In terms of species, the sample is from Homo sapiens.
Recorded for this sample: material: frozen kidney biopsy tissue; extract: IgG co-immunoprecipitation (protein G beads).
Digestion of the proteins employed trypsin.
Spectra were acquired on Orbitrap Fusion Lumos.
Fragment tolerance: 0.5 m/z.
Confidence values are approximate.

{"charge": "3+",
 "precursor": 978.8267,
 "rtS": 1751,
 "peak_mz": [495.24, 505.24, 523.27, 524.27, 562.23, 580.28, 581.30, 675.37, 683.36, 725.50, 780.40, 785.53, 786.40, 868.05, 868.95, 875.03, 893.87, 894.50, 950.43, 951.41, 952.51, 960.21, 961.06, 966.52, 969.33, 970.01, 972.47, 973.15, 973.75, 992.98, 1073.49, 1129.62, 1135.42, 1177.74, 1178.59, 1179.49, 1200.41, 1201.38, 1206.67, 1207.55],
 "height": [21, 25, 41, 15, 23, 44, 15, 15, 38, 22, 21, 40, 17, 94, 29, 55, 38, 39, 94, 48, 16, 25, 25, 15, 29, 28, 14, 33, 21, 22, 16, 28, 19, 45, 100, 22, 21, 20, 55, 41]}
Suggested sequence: GPTGPIGPP[Oxidation]GPAGQP[Oxidation]GDKGEGGAPGLP[Oxidation]GIAGPR, 35%
Ion assignments: 495.24 y5-H2O or a6, 505.24 b6-H2O, 523.27 b6, 524.27 b6 isotope, 562.23 b7-H2O, 580.28 b7, 581.30 b7 isotope, 683.36 y7, 725.50 y16++, 868.05 y19++, 875.03 y29+++, 893.87 y30+++, 950.43 y10, 951.41 y10 isotope, 973.15 prec-H2O+++, 992.98 b23++, 1073.49 y24++, 1129.62 y25++, 1135.42 y13, 1200.41 b14, 1206.67 y27++